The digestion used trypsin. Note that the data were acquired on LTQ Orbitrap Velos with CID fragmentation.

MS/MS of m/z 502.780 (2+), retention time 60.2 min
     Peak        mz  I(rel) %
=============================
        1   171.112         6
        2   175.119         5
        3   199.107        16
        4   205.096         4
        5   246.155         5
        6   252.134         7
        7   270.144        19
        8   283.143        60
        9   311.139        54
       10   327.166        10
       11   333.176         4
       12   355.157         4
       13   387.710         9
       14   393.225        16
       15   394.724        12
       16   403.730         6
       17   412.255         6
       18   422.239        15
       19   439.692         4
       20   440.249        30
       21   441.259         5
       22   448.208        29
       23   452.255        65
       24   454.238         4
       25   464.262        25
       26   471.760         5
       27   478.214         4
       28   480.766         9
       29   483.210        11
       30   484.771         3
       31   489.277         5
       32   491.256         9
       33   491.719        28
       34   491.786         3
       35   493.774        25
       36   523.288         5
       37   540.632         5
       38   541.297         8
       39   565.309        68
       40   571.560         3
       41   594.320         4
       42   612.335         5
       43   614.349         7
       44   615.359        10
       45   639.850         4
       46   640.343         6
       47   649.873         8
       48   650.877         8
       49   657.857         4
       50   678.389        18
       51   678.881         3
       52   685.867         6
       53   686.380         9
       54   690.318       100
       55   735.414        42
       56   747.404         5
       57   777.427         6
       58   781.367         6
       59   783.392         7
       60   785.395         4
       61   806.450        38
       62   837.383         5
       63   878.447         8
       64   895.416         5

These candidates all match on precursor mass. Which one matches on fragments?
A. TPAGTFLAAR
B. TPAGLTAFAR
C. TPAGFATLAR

Answer B: TPAGLTAFAR.

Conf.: confident, 99%
Peak labels: 175.119: y1, 246.155: y2, 393.225: y3, 464.262: y4, 565.309: y5, 678.389: y6, 735.414: y7, 806.450: y8, 403.730: y8²⁺, 452.255: y9²⁺, 199.107: b2, 270.144: b3, 327.166: b4, 440.249: b5, 541.297: b6, 612.335: b7, 394.724: y8-H2O²⁺, 252.134: b3-H2O, 422.239: b5-H2O, 523.288: b6-H2O, 594.320: b7-H2O, 171.112: a2, 412.255: a5, 493.774: precursor-H2O²⁺